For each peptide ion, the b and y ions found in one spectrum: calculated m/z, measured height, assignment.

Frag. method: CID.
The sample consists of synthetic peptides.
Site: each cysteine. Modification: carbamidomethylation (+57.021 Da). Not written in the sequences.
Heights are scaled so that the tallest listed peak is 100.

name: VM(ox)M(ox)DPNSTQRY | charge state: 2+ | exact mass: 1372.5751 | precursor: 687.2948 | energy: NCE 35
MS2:
865.416,100.0 "y7"
596.758,59.3 "b10++"
509.173,54.4 "b4"
1127.479,52.7 "y9"
637.761,42.0 "y10++"
980.443,27.5 "y8"
654.321,24.2 "y5"
567.289,22.0 "y4"
466.241,20.3 "y3"
247.111,18.8 "b2"
338.182,16.7 "y2"
720.269,12.7 "b6"
807.301,10.8 "b7"
606.226,9.4 "b5"
908.349,8.5 "b8"
564.243,8.2 "y9++"
1036.407,8.0 "b9"
394.146,7.8 "b3"
768.363,4.7 "y6"
433.212,1.7 "y7++"
1274.514,0.4 "y10"
1192.509,0.3 "b10"

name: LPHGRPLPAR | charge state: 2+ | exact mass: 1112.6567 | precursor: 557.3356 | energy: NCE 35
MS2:
452.267,100.0 "y8++"
939.552,69.3 "b9"
500.794,41.4 "y9++"
175.119,32.8 "y1"
553.346,26.2 "y5"
434.761,22.4 "b8++"
383.738,21.2 "y7++"
771.462,20.9 "b7"
766.468,17.3 "y7"
343.209,13.5 "y3"
456.293,9.6 "y4"
470.280,9.5 "b9++"
348.203,9.3 "b3"
658.378,8.8 "b6"
561.326,5.9 "b5"
405.224,5.4 "b4"
355.227,5.2 "y6++"
903.527,5.0 "y8"
386.235,4.6 "b7++"
868.515,4.2 "b8"
211.144,4.1 "b2"
246.156,3.6 "y2"
709.447,3.2 "y6"
281.166,1.5 "b5++"
1000.580,1.0 "y9"
277.176,0.7 "y5++"

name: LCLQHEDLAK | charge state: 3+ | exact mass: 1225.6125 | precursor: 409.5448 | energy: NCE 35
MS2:
477.256,100.0 "y8++"
557.271,88.9 "y9++"
274.122,12.1 "b2"
356.685,6.9 "y6++"
712.362,6.6 "y6"
331.234,5.6 "y3"
575.304,4.9 "y5"
448.700,4.4 "b7++"
391.187,4.0 "b6++"
326.665,2.4 "b5++"
387.206,2.3 "b3"
446.261,2.2 "y4"
420.714,1.8 "y7++"
505.242,1.8 "b8++"
540.761,1.7 "b9++"
147.113,1.5 "y1"
515.265,1.0 "b4"
218.150,0.7 "y2"
896.393,0.6 "b7"
840.421,0.4 "y7"
288.155,0.3 "y5++"
652.324,0.2 "b5"
1009.477,0.2 "b8"
166.121,0.1 "y3++"
781.366,0.1 "b6"
953.505,0.1 "y8"

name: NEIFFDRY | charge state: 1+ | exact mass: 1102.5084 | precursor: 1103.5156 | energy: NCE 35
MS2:
860.430,100.0 "y6"
922.442,33.1 "b7"
338.182,31.6 "y2"
357.177,8.8 "b3"
747.346,6.0 "y5"
504.245,4.9 "b4"
989.473,3.5 "y7"
651.314,3.1 "b5"
600.278,3.0 "y4"
453.209,2.3 "y3"
766.341,1.7 "b6"

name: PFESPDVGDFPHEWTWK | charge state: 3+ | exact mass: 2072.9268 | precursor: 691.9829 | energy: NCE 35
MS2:
915.410,100.0 "y15++"
807.373,81.1 "y13++"
850.889,74.3 "y14++"
988.944,43.5 "y16++"
983.473,25.8 "y7"
944.400,23.5 "b9"
701.333,21.6 "y11++"
492.240,19.5 "y7++"
565.775,18.8 "y8++"
443.714,17.9 "y6++"
245.128,14.4 "b2"
673.283,13.5 "b6"
461.203,12.4 "b4"
374.171,12.1 "b3"
651.799,10.7 "y10++"
620.319,8.4 "y4"
1130.542,8.4 "y8"
1302.590,8.2 "y10"
758.846,7.4 "y12++"
886.421,6.5 "y6"
749.362,6.3 "y5"
727.815,4.6 "b13++"
434.240,4.3 "y3"
1091.468,3.8 "b10"
333.192,3.1 "y2"
871.378,3.0 "b15++"
772.351,2.5 "b7"
820.854,2.4 "b14++"
663.293,2.4 "b12++"
829.373,2.4 "b8"
375.184,2.3 "y5++"
1245.569,2.1 "y9"
623.288,1.6 "y9++"
1401.659,1.4 "y11"
964.418,1.3 "b16++"
558.256,0.9 "b5"
1613.738,0.3 "y13"
1516.686,0.1 "y12"
1325.580,0.1 "b12"
1454.622,0.1 "b13"
1188.521,0.1 "b11"

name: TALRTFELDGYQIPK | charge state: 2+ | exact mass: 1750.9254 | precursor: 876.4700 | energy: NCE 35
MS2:
1508.774,100.0 "b13"
1047.547,74.3 "b9"
705.393,56.2 "y6"
357.250,28.5 "y3"
1395.690,25.2 "b12"
819.436,23.0 "b7"
933.504,16.7 "y8"
820.420,15.8 "y7"
1267.632,14.8 "b11"
932.520,12.7 "b8"
690.393,10.9 "b6"
698.349,9.6 "b12++"
1104.568,8.6 "b10"
754.891,8.5 "b13++"
442.277,6.9 "b4"
803.417,6.3 "b14++"
634.320,6.0 "b11++"
790.428,5.6 "y13++"
485.308,4.0 "y4"
1062.547,3.5 "y9"
648.372,3.2 "y5"
543.325,3.0 "b5"
1310.663,3.0 "y11"
1209.615,2.8 "y10"
524.277,2.4 "b9++"
467.256,1.7 "y8++"
552.788,1.7 "b10++"
1605.827,1.4 "b14"
825.946,1.2 "y14++"
1579.848,0.8 "y13"
605.311,0.8 "y10++"
410.222,0.7 "b7++"
410.714,0.7 "y7++"
655.835,0.5 "y11++"
1466.764,0.5 "y12"
244.166,0.4 "y2"

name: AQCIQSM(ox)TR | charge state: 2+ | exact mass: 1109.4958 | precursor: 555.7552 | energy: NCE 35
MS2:
638.293,100.0 "y5"
911.407,87.9 "y7"
456.207,54.8 "y7++"
510.234,53.7 "y4"
751.377,33.7 "y6"
360.134,30.5 "b3"
473.218,24.4 "b4"
200.103,20.5 "b2"
601.276,17.4 "b5"
276.167,11.1 "y2"
423.202,10.7 "y3"
520.237,10.2 "y8++"
936.391,7.2 "b8"
175.119,5.9 "y1"
835.344,5.3 "b7"
688.308,3.4 "b6"
376.192,1.8 "y6++"